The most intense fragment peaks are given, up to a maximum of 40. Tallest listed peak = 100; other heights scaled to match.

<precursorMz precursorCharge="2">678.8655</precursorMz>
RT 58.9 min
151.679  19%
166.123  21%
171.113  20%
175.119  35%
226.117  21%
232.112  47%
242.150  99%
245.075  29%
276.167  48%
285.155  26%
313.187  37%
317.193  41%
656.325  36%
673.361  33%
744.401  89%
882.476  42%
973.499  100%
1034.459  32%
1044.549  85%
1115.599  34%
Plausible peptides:
#1 AAVAATQAQLDAAR [99%]
Modified residues: none; Formula: C56H97N19O20; Calculated mass: 1355.7157 Da; Bond coverage: 7 of 13; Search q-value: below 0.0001; Protein's organism: Pseudomonas aeruginosa; Neutral mass: 1355.716 Da; Residues whose order the peaks leave open: A1-V3, T6-Q7, Q9-D11
Identified fragments: {"internal-AV": 171.113, "y1": 175.119, "b3": 242.150, "b4": 313.187, "y3": 317.193, "y6": 673.361, "y7": 744.401, "y9": 973.499, "y10": 1044.549}

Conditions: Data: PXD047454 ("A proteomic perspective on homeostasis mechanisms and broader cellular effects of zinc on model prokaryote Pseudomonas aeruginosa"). The material is from Pseudomonas aeruginosa PAO1. The sample: material: cells; medium: M9 minimal medium; time: 16 h (mid-log phase). Proteolysis was carried out with trypsin. MS used: Q Exactive.